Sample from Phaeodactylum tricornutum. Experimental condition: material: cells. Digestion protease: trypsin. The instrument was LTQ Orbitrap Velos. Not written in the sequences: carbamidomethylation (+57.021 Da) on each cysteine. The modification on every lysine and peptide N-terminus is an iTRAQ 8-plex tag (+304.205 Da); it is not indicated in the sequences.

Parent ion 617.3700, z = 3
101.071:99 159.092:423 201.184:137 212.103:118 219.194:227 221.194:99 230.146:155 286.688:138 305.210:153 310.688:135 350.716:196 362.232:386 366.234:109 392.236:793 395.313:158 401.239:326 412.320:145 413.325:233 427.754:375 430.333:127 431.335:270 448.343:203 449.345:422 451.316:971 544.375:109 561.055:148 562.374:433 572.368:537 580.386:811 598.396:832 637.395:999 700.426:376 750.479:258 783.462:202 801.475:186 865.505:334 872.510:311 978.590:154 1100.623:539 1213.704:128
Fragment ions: 101.071 -> Imm-Q, 159.092 -> Imm-W, 305.210 -> whole tag, 310.688 -> y2-17^2, 362.232 -> b1, 451.316 -> y1, 544.375 -> a3, 572.368 -> b3, 637.395 -> y2, 700.426 -> b4, 750.479 -> y3, 783.462 -> b5-18, 801.475 -> b5, 865.505 -> y4, 872.510 -> b6, 978.590 -> y5, 1100.623 -> b8, 1213.704 -> b9
ID: GPLQTALDLWK, probability 99%
Modifications: only the fixed ones; Theoretical neutral mass: 1849.0923 Da; Precursor error: -2.2 ppm; Source protein: Ribulose bisphosphate carboxylase large chain (rbcL, Q9TK52); Termini: one end was not made by the enzyme; Order not fixed by the main ion series: P2-L3